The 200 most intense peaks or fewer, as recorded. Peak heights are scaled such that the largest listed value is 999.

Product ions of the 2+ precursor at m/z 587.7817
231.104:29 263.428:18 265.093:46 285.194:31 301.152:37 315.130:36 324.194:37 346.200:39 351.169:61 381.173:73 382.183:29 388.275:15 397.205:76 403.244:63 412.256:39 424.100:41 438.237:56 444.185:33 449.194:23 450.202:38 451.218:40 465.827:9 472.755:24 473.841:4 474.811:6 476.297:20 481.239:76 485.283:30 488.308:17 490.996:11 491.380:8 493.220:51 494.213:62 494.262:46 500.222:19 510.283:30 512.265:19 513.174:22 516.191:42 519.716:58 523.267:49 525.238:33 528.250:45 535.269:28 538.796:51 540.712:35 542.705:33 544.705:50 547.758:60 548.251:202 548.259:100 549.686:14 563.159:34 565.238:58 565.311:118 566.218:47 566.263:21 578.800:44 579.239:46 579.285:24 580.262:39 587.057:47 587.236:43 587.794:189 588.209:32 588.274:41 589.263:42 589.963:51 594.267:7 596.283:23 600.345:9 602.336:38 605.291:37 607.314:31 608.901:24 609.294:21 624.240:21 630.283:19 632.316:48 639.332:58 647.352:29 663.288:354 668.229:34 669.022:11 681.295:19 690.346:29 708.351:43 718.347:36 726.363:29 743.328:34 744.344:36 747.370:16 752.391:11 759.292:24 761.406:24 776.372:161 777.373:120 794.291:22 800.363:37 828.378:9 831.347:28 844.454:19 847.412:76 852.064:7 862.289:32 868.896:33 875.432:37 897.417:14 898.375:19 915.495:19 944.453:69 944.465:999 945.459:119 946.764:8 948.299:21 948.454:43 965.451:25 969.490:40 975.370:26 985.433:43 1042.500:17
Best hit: ETPAIDVC(cam)NR, 0.99
Formula: C47H79N15O18S | Calculated monoisotopic mass: 1173.5448 Da | Precursor error: +3.4 ppm | Matched intensity: 36% | Bonds covered: 7 of 9 | From protein: UDP-glucose 6-dehydrogenase 1 (UGD1, Q9FZE1) | Location: 343-352 | Precursor neutral mass: 1173.549 Da
Fragment matches:
b4-H2O 381.173
int PAID 397.205
y3 449.194
b5-H2O 494.262
b5 512.265
y9++ 523.267
y4 548.259
b6-H2O 609.294
y5 663.288
b7-H2O 708.351
b7 726.363
y6 776.372
y6 M+1 777.373
y7 847.412
y8 944.465

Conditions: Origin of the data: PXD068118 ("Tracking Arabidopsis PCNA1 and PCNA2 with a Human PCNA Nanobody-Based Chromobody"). The sample was sourced from Arabidopsis thaliana. The proteins underwent trypsin digestion. The mass spectrometer was timsTOF Pro 2.